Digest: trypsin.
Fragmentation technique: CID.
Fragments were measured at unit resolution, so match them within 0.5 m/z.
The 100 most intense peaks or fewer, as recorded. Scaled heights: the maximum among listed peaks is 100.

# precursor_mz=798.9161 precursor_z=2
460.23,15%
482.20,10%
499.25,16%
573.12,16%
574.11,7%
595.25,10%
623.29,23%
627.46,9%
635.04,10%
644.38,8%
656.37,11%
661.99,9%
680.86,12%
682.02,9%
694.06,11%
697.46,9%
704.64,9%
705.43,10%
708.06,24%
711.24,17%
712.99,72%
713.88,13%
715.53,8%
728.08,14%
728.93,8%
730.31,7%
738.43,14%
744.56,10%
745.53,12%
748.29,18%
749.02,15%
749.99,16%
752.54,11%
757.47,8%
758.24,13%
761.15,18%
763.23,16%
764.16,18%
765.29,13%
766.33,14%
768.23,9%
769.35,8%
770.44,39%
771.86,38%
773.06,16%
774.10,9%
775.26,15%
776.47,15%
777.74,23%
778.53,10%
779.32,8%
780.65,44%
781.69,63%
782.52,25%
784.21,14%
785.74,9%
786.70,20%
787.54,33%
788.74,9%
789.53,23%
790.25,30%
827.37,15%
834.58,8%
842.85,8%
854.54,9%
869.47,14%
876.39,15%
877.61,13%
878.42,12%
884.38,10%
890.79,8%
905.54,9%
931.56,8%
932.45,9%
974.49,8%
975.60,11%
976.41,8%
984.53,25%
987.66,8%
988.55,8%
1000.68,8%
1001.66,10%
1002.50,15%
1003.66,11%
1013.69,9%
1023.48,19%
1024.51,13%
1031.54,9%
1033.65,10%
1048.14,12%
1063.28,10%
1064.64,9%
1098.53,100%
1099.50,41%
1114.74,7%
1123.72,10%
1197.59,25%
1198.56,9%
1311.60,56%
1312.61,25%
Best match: TAINVNDVFYEIAK (about even); alternatively TAINVNDVFYELAK (about even)
Observed mass: 1595.818 Da
Identified fragments (first sequence):
y4: 460.23
b5-17: 482.20
b5: 499.25
b6-18: 595.25
y5: 623.29
y12^2: 712.99
y6: 770.44
prec-18^2: 790.25
b8: 827.37
y7: 869.47
b9: 974.49
y8: 984.53
y9: 1098.53
y9+i: 1099.50
y10: 1197.59
y10+i: 1198.56
y11: 1311.60
y11+i: 1312.61